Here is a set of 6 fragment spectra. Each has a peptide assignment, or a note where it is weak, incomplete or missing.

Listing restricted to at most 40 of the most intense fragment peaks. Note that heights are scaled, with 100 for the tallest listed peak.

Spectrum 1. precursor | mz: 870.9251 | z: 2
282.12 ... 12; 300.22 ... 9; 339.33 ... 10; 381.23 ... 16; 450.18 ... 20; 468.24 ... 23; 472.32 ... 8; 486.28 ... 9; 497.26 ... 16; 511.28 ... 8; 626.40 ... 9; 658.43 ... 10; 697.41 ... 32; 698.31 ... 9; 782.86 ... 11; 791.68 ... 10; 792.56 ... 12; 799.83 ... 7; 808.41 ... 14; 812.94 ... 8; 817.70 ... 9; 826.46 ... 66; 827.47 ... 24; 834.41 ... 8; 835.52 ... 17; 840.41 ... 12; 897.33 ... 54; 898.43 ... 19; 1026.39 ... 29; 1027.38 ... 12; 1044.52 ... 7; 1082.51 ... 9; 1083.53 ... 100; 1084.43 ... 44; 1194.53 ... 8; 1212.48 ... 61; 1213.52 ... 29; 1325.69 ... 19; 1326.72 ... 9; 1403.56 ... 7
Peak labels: 339.33 = y3; 497.26 = y5; 626.40 = y6; 697.41 = y7; 826.46 = y8; 897.33 = y9; 1026.39 = y10; 1083.53 = y11; 1212.48 = y12; 1325.69 = y13; 835.52 = y17++; 658.43 = b7; 1044.52 = b11; 808.41 = y8-H2O; 1194.53 = y12-H2O; 511.28 = b6-H2O; 698.31 = y7 M+1; 827.47 = y8 M+1; 898.43 = y9 M+1; 1027.38 = y10 M+1; 1084.43 = y11 M+1; 1213.52 = y12 M+1; 1326.72 = y13 M+1
Leading candidate: ASLGSLEGEAEAEASSPK[Label:13C(6)15N(2)]
Assignment confidence: very strong, 99%
Error: +3.0 ppm; Bond coverage: 11 of 17; Observed mass: 1739.836 Da; Stretches of unproven order: S2-S5, A14-S15, S16-K18

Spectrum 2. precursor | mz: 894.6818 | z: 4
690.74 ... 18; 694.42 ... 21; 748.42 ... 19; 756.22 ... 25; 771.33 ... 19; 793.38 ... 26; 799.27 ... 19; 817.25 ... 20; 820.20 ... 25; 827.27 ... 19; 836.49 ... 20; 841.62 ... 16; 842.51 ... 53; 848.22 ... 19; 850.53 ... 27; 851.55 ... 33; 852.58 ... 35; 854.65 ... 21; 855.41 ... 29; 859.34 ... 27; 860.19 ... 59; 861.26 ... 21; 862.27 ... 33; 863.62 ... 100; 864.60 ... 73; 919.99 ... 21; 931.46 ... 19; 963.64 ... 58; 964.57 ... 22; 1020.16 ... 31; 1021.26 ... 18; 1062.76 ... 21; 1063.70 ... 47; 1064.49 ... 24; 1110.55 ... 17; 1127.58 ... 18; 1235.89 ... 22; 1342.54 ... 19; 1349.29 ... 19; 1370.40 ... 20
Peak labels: 820.20 = y15++; 863.62 = y16++; 919.99 = y17++; 963.64 = y18++; 1020.16 = y19++; 1063.70 = y20++; 1127.58 = y21++; 1235.89 = y23++; 694.42 = b5; 793.38 = b6
Leading candidate: DR[Label:13C(6)15N(4)]WPEVSPEDTQSLSLSEESPSK[Label:13C(6)15N(2)]ETSLDVSSK[Label:13C(6)15N(2)]
Assignment confidence: strong, 90%
Error: -0.8 ppm; Bond coverage: 10 of 31; Observed mass: 3574.698 Da; Stretches of unproven order: D1-E5, S7-E9, D10-T11, E18-K32

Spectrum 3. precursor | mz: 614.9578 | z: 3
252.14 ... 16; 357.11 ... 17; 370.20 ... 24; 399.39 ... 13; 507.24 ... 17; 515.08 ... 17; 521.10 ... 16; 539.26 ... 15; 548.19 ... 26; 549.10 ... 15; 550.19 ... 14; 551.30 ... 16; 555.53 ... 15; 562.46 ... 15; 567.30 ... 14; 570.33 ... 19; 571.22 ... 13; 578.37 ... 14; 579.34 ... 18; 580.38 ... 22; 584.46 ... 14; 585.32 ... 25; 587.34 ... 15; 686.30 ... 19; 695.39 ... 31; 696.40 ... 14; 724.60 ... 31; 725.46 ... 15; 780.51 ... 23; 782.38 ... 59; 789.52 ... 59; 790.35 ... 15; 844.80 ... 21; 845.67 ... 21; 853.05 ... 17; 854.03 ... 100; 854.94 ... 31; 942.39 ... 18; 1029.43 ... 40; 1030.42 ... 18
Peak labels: 252.14 = y2; 548.19 = y4; 695.39 = y5; 782.38 = y6; 942.39 = y7; 1029.43 = y8; 515.08 = y8++; 579.34 = y9++; 724.60 = y12++; 789.52 = y13++; 854.03 = y14++; 539.26 = b5; 686.30 = b6; 370.20 = y3-H2O; 780.51 = y13-H2O++; 844.80 = b14++ or y14-H2O++; 1030.42 = y8 M+1
Leading candidate: K[Label:13C(6)15N(2)]EEGSFQSC[Carbamidomethyl]SFC[Carbamidomethyl]K[Label:13C(6)15N(2)]PK[Label:13C(6)15N(2)]
Assignment confidence: very strong, 99%
Error: +0.7 ppm; Bond coverage: 11 of 14; Observed mass: 1841.852 Da; Stretches of unproven order: G4-S5, C12-K13, P14-K15

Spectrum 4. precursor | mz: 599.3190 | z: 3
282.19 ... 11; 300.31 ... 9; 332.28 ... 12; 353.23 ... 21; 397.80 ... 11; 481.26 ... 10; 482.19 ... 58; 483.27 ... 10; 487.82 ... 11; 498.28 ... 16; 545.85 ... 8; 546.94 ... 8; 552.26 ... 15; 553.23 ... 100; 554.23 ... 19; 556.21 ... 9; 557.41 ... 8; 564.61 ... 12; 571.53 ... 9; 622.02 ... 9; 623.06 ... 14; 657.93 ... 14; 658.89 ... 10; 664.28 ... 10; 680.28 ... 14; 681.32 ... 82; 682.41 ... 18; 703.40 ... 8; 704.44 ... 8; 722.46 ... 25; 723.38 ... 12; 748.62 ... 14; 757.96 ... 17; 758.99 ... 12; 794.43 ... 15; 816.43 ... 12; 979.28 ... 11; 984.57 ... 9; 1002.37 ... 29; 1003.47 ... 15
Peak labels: 282.19 = y2; 353.23 = y3; 482.19 = y4; 553.23 = y5; 681.32 = y6; 794.43 = y7; 397.80 = y7++; 1002.37 = b8; 657.93 = b11++; 722.46 = b12++; 757.96 = b13++; 664.28 = y6-NH3; 483.27 = y4 M+1; 682.41 = y6 M+1; 1003.47 = b8 M+1
Leading candidate: YK[Label:13C(6)15N(2)]PYEEALLQAEAPR[Label:13C(6)15N(4)]
Assignment confidence: very strong, 99%
Error: +4.5 ppm; Bond coverage: 6 of 14; Observed mass: 1794.935 Da; Stretches of unproven order: Y1-L8, P14-R15

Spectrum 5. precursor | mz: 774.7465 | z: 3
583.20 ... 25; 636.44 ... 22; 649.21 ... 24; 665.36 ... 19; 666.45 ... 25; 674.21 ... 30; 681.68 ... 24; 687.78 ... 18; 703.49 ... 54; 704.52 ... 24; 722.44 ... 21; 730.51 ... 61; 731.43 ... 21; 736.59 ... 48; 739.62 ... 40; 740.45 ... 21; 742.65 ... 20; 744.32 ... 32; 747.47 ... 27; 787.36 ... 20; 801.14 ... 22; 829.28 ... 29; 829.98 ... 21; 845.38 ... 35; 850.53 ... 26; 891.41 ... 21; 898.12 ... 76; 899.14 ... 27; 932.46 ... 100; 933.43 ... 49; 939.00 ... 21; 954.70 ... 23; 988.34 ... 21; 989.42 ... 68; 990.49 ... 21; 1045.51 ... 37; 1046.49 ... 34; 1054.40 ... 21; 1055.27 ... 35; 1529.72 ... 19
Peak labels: 583.20 = y5; 845.38 = y7; 932.46 = y8; 1045.51 = y9; 801.14 = y14++; 898.12 = y15++; 954.70 = y16++; 1054.40 = y18++; 703.49 = y18+++; 722.44 = b6; 850.53 = b7; 739.62 = b13++; 939.00 = b16++; 988.34 = b17++; 730.51 = y6 or b13-H2O++; 736.59 = y19+++ or y13++; 933.43 = y8 M+1
Leading candidate: DVSLLH[Carbamidomethyl]KPTTQISDFHVATR
Assignment confidence: weak, 55%
Lower-ranked matches: DVSLLHK[Carbamidomethyl]PTTQISDFHVATR - very weak, 15%
Observed mass: 2321.218 Da

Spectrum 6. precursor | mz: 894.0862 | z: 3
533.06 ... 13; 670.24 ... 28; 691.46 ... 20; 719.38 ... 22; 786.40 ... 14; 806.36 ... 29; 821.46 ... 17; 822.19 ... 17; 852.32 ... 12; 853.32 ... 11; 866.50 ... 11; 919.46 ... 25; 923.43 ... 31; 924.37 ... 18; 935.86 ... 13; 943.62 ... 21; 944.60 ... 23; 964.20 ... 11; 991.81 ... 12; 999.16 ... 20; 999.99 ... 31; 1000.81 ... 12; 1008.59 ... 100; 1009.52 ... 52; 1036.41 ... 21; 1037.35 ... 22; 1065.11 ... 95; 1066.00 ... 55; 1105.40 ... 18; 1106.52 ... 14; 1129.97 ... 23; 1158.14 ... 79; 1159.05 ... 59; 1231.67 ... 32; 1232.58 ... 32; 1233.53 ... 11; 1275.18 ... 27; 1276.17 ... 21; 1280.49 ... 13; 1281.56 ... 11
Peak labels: 719.38 = y7; 866.50 = y8; 923.43 = y9; 1036.41 = y10; 1280.49 = y12; 786.40 = y14++; 822.19 = y15++; 1008.59 = y18++; 1065.11 = y19++; 1129.97 = y20++; 1158.14 = y21++; 1231.67 = y22++; 1275.18 = y23++; 924.37 = y9 M+1; 1281.56 = y12 M+1
Leading candidate: MSFGEIEEDAYQEDLGFSLGHLGK[Label:13C(6)15N(2)]
Assignment confidence: very strong, 99%
Error: +4.2 ppm; Bond coverage: 13 of 23; Observed mass: 2679.237 Da; Stretches of unproven order: E7-D9, Y11-Q12, E13-D14, S18-K24

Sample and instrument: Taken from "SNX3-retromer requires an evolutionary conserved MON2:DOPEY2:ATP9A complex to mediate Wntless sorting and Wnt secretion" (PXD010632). Sampled organism(s): Homo sapiens. Conditions of this sample: strain: RPE-1; material: cell lysate; extract: GFP nanotrap immunoprecipitation; silac channels: GFP (light), GFP-SNX3 (medium), GFP-SNX12 (heavy). Proteins were subjected to digestion with trypsin. Setup: LTQ Orbitrap Velos, CID. Fragment masses are of low resolution, good to about 0.5 m/z.